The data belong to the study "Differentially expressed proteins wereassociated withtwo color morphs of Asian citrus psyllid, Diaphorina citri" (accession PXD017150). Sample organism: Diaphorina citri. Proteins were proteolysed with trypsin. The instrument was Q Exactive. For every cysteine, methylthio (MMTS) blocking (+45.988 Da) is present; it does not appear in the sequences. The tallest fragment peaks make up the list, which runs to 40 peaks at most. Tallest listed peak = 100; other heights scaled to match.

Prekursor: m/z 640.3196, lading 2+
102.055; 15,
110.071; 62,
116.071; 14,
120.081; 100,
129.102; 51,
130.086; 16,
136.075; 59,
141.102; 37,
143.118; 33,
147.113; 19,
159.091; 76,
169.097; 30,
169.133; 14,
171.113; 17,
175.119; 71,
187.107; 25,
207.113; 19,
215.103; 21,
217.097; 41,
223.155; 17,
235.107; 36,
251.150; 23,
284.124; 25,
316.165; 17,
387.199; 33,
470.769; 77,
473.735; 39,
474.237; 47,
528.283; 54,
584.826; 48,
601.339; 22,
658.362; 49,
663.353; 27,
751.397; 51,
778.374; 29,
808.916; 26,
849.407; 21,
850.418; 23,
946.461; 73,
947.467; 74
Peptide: FSVPADYLPDR
Confidence in the match: 0.99
Mods: none
Error: +0.2 ppm
Explained intensity: 46%
Backbone bonds with an ion: 7 of 10
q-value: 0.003
Order taken from the database: F1-S2, Y7-L8, P9-D10
Marked peaks: 120.08 imm F, 947.47 y8 isotope, 946.46 y8, 175.12 y1, 136.08 imm Y, 474.24 y8 2+ isotope, 217.10 b2-H2O, 473.74 y8 2+, 235.11 b2, 387.20 y3, 778.37 y6, 663.35 y5, 284.12 int PAD, 849.41 y7, 207.11 a2, 316.17 b3-H2O